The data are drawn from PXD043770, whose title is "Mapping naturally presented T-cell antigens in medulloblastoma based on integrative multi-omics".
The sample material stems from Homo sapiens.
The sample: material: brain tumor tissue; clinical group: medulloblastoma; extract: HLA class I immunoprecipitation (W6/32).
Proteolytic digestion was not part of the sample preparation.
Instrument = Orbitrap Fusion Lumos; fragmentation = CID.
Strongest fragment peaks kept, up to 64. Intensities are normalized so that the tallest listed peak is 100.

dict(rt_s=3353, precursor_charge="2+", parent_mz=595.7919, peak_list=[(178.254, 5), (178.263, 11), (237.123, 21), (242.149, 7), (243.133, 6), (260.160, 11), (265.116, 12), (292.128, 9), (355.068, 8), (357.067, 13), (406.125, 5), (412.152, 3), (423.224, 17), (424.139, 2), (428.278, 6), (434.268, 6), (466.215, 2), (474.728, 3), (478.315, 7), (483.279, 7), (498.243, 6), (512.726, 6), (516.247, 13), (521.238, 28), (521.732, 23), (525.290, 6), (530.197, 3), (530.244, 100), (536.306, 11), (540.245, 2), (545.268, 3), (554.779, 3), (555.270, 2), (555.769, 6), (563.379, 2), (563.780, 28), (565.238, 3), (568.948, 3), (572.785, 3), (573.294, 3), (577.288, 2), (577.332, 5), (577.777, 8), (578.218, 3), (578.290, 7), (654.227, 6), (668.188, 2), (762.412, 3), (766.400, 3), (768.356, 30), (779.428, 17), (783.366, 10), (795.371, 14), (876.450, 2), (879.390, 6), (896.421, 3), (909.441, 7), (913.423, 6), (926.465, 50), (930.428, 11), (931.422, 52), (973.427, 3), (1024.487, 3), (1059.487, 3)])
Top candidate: TYM[Oxidation]KDLYQL
Est. probability: 99%
Lower-ranked matches: none
Error: +0.3 ppm; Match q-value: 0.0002; Species: Homo sapiens; Neutral mass: 1189.569 Da; Order not fixed by the main ion series: none
Identified fragments: y2 +QL 260.16, y3 +Y 423.22, y4 +L 536.31, y6 +KD 779.43, y7 +M[Oxidation] 926.47, y8++ +Y 545.27, b2 +TY 265.12, b3 +M[Oxidation] 412.15, b4 +K 540.25, b6 +DL 768.36, b7 +Y 931.42, b7++ 466.22, b8 +Q 1059.49, b8++ 530.24, y2-H2O 242.15, y2-NH3 243.13, y7-NH3 909.44, b8-H2O++ 521.24, b8-NH3++ 521.73, a2 237.12, int(YQ) 292.13